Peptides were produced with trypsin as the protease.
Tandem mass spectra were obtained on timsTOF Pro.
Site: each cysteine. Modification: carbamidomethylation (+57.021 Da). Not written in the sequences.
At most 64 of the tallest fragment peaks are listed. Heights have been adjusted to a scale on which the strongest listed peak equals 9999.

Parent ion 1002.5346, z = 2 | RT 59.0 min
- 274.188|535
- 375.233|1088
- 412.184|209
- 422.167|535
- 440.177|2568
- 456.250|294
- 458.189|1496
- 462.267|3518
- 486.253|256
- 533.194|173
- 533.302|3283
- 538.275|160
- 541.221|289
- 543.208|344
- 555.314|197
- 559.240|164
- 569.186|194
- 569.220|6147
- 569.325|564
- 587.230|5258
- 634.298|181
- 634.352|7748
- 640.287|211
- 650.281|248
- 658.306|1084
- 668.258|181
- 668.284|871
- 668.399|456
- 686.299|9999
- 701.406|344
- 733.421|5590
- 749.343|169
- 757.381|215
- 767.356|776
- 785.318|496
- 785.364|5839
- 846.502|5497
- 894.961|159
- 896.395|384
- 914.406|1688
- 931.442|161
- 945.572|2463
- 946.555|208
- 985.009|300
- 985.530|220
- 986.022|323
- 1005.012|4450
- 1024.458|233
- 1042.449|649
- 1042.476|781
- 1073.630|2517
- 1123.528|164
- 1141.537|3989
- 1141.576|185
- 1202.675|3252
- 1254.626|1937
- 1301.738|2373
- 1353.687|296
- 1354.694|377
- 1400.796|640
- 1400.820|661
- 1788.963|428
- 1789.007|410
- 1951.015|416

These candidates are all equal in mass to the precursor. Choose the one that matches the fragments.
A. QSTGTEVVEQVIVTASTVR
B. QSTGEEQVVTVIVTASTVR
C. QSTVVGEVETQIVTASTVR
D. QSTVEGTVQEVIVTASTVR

Answer: A
A count of matched b and y ions gives 14 for A, 9 for B, 8 for C and 11 for D.

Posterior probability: 0.99
Ions assigned:
* 274.188 = y2
* 375.233 = y3
* 458.189 = b5-NH3
* 462.267 = y4
* 533.302 = y5
* 587.230 = b6-NH3
* 634.352 = y6
* 686.299 = b7-NH3
* 733.421 = y7
* 785.364 = b8-NH3
* 846.502 = y8
* 914.406 = b9-NH3
* 931.442 = b9
* 945.572 = y9
* 1042.476 = b10-NH3
* 1073.630 = y10
* 1141.537 = b11-NH3
* 1202.675 = y11
* 1254.626 = b12-NH3
* 1301.738 = y12
* 1353.687 = b13-NH3
* 1354.694 = b13-NH3 iso1
* 1400.820 = y13
* 1788.963 = y17